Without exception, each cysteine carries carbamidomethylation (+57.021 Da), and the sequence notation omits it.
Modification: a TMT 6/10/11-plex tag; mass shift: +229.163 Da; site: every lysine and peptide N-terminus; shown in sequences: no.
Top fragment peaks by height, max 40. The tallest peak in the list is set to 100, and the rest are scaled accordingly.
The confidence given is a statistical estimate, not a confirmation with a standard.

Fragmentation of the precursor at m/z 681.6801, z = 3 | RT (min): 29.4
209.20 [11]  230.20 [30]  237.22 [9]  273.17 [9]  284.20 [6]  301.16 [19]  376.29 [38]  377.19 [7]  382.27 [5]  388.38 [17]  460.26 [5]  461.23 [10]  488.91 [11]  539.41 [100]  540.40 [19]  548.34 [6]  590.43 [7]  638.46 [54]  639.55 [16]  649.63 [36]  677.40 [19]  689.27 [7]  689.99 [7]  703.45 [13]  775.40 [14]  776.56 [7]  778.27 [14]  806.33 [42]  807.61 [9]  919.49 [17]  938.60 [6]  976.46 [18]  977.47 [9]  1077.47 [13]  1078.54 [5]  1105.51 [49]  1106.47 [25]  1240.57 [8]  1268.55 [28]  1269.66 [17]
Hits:
1) ACSEELGEYHVYK (99%)
PTMs: only the fixed ones
Molecular formula: C85[13C]8H141N19[15N]2O28S
Share of listed intensity explained: 82%
Bonds covered: 12 of 12
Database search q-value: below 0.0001
Protein: Pancreatic secretory granule membrane major glycoprotein GP2 (Gp2, Q9D733)
Observed mass: 2042.018 Da
Stretches of unproven order: none
Fragment annotation: 273.17: a1; 301.16: b1; 376.29: y1; 377.19: y1 isotope; 388.38: y4++; 460.26: b6++; 461.23: b2; 488.91: b7++; 539.41: y2; 540.40: y2 isotope; 548.34: b3; 638.46: y3; 639.55: y3 isotope; 677.40: b4; 703.45: b10++; 775.40: y4; 776.56: y4 isotope; 778.27: a5; 806.33: b5; 919.49: b6; 938.60: y5; 976.46: b7; 977.47: b7 isotope; 1077.47: a8; 1105.51: b8; 1106.47: b8 isotope; 1240.57: a9; 1268.55: b9; 1269.66: b9 isotope

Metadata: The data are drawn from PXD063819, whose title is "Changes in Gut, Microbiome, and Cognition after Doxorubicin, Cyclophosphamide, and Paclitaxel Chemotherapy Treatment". Origin (species): Mus musculus. Mice were treated with chemotherapy (doxorubicin, cyclophosphamide and paclitaxel) to relate intestinal inflammation, gut microbiome changes and cognitive changes. Proteins were quantified in one TMT multiplex combining treated and control samples, split into basic-pH super-fractions. Protein digestion was performed with trypsin. Acquired on Orbitrap Eclipse. The fragment scans are low resolution (about ±0.5 m/z).